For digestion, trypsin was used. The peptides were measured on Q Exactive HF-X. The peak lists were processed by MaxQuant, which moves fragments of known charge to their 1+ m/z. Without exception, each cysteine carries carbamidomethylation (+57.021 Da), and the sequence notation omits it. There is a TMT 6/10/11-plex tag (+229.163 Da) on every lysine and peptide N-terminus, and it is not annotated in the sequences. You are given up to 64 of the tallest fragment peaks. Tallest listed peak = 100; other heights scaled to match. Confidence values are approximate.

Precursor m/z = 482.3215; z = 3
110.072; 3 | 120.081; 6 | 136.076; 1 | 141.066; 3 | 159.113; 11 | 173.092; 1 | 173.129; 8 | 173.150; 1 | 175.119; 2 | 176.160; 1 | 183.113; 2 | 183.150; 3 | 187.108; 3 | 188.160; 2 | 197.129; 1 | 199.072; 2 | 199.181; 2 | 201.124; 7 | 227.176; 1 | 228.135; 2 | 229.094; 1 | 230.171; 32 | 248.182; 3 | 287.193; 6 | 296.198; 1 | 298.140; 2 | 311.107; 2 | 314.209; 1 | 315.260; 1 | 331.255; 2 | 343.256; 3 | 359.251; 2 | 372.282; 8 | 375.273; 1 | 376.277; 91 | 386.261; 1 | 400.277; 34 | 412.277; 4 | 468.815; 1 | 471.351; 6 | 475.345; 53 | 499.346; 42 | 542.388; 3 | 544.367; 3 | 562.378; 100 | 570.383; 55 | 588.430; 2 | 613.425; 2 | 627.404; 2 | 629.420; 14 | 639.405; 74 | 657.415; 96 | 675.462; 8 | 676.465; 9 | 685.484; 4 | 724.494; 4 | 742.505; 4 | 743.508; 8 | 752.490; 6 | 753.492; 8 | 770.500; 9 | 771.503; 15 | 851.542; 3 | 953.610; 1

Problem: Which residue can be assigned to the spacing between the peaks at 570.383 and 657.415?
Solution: Peak-to-peak difference 87.032; matches serine (S), residue mass 87.032.

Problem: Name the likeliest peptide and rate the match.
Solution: GLVASLISVK
Conf.: confident, 99%

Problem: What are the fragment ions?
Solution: 159.113 SV-28 internal, 173.129 SL-28 internal, 183.113 SL-18 internal, 187.108 SV internal, 199.181 LI-28 internal, 201.124 SL internal, 227.176 LI internal, 230.171 tag ion, 287.193 b1, 296.198 SLI-18 internal, 314.209 SLI internal, 359.251 y1-17, 372.282 a2, 376.277 y1, 386.261 y5-17^2+, 400.277 b2, 471.351 a3, 475.345 y2, 499.346 b3, 542.388 a4, 544.367 y3-18, 562.378 y3, 570.383 b4, 629.420 a5, 639.405 b5-18, 657.415 b5, 675.462 y4, 742.505 a6, 752.490 b6-18, 770.500 b6

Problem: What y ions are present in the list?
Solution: y1, y2, y3 and y4.

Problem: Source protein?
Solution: Structural maintenance of chromosomes protein 2 (SMC2, O95347), residues 524 to 533.

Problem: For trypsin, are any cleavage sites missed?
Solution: No missed cleavages.

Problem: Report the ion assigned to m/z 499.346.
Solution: At m/z 499.346: b3, corresponding to the first 3 residues (GLV), charge 1+.